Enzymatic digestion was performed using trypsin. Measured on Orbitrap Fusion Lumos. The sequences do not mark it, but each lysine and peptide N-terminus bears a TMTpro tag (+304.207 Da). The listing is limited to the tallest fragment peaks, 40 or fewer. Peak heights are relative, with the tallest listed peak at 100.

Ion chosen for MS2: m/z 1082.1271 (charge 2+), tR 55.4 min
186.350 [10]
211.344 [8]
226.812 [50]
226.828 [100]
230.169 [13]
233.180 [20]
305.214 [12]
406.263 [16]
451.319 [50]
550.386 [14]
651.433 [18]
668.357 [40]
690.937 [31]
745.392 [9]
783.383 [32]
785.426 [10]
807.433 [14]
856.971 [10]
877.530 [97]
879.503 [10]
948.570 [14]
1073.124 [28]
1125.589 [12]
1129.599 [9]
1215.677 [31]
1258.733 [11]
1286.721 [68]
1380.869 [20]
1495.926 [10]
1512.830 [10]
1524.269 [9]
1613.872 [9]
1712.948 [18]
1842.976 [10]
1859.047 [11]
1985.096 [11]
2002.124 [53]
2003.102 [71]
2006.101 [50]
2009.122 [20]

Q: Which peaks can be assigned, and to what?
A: {"451.319": "y1+ +K", "550.386": "y2+ +V", "651.433": "y3+ +T", "877.530": "y5+ +PE", "948.570": "y6+ +A", "1380.869": "y7+ +K", "690.937": "y7++", "879.503": "y10++ +FDD", "406.263": "b1+ +T", "668.357": "b3+ +FD", "783.383": "b4+ +D", "1215.677": "b5+ +K", "1286.721": "b6+ +A", "1512.830": "b8+ +PE", "1613.872": "b9+ +T", "807.433": "b9++", "1712.948": "b10+ +V", "856.971": "b10++", "1258.733": "a6+", "1073.124": "p-H2O++", "305.214": "cleaved tag"}

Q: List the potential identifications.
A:
- TFDDKAPETVK: 99%

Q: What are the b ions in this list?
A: b1, b3, b4, b5, b6, b8, b9 and b10.

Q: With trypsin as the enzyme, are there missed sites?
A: It contains 1, located after K5.

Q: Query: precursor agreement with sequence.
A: The deviation from the calculated m/z of 1082.1275 is -0.4 ppm.

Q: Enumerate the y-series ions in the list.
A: y1, y2, y3, y5, y6, y7 and y10.